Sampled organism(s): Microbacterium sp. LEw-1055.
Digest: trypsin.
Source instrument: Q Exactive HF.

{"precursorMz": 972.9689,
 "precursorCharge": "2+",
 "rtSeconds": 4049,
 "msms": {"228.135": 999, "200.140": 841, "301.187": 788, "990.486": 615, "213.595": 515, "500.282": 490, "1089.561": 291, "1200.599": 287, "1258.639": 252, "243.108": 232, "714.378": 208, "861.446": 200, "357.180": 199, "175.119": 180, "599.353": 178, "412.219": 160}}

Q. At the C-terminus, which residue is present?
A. Residue: lysine (K).

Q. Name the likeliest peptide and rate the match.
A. {"NLEENQQVEFDVAQGPK": "99%"}

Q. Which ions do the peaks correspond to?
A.
301.19 y3
500.28 y5
599.35 y6
714.38 y7
861.45 y8
990.49 y9
1089.56 y10
228.14 b2
357.18 b3
412.22 y4-NH3
1200.60 y11-NH3
200.14 a2
243.11 internal NQ

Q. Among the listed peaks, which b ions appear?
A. b2 and b3.

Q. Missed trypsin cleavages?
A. No site was missed.

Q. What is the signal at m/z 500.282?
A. m/z 500.282 is assigned as y5, that is, the last 5 residues (AQGPK), charge 1+.

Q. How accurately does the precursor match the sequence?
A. Calculation gives m/z 972.9685, hence an error of +0.4 ppm.